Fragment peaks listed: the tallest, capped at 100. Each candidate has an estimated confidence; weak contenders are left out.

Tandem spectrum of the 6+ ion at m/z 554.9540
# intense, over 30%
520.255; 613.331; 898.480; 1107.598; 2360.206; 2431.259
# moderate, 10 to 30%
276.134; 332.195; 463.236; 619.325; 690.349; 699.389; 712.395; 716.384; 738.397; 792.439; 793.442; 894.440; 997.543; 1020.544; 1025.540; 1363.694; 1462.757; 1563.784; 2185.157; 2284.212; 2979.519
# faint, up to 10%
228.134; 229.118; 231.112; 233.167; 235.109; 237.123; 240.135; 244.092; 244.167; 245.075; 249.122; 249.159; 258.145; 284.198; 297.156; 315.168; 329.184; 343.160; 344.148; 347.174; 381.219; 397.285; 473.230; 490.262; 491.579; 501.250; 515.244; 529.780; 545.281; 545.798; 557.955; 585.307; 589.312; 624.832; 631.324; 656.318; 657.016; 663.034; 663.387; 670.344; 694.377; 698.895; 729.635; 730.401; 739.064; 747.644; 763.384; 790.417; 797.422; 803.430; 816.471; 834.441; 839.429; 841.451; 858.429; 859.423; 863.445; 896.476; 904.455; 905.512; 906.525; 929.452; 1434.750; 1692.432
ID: AGFAGDDAPRAVFPSIVGRPRHQGVM(+15.99)VGMGQK
ID confidence: 90%
Modifications: oxidation on M26
Elemental formula: C144H230N46O41S2
Calculated mass: 3323.6768 Da
Mass error: +1.1 ppm
Cleavages seen: 8 of 31
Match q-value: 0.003
Order taken from the database: A1-F3, G5-A11, V12-F13, P14-M26, G30-K32
Annotation:
- y5, 520.255
- y19 2+, 1025.540
- y4, 463.236
- y6, 619.325
- y3, 332.195
- b3, 276.134
- y2-NH3, 258.145
- y3-NH3, 315.168
- b11 2+, 515.244
- b4, 347.174

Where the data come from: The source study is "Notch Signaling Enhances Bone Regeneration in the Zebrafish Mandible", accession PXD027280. The origin of the sample is Danio rerio. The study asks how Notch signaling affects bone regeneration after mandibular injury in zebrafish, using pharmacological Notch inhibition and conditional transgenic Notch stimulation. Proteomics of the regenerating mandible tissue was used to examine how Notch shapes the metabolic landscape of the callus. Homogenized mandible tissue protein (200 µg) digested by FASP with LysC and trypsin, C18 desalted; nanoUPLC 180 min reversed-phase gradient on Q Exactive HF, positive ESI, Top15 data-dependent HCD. Experimental condition: material: regenerating mandible tissue. The sample was digested using trypsin. MS used: Q Exactive HF. Fragment m/z values are singly charged equivalents where a charge could be assigned, and as recorded otherwise.